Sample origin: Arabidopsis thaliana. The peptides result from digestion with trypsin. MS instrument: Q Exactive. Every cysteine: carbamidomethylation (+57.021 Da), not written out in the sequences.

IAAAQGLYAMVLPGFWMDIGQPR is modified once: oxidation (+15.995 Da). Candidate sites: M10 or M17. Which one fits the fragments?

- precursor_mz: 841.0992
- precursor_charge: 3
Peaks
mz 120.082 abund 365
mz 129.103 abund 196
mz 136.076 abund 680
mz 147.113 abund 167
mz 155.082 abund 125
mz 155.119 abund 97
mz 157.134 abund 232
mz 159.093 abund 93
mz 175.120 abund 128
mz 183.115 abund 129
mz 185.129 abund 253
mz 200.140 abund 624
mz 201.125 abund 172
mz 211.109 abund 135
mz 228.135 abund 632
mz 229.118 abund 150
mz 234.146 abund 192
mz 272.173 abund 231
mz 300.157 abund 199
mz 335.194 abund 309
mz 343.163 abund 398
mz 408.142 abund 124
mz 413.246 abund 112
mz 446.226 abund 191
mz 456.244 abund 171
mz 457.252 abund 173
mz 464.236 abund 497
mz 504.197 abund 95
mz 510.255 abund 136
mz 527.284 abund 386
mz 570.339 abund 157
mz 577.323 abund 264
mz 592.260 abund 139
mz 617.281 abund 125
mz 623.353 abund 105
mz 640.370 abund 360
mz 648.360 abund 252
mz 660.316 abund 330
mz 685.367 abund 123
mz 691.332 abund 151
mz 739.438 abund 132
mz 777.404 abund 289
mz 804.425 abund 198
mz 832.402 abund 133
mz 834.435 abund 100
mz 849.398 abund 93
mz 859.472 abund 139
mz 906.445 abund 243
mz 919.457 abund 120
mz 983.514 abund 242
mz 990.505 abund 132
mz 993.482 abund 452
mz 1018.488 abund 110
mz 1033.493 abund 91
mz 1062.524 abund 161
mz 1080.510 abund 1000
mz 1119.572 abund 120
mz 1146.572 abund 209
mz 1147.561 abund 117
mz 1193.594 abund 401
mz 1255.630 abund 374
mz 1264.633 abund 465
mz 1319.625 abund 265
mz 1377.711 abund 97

The modification sits at M17, so the peptide is IAAAQGLYAMVLPGFWM[Oxidation]DIGQPR. M17 fits y11++ at 660.316, y7+ at 832.402 and y11+ at 1319.625; the alternative, M10, fails to.

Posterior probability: 99%
Annotation: 120.08 [imm F], 136.08 [imm Y], 157.13 [a2+], 159.09 [imm W], 175.12 [y1+], 185.13 [b2+], 272.17 [y2+], 457.25 [y4+], 570.34 [y5+], 660.32 [y11++], 685.37 [y6+], 832.40 [y7+], 859.47 [b9+], 990.51 [b10+], 1018.49 [y8+], 1255.63 [y11-CH4SO+], 1319.63 [y11+]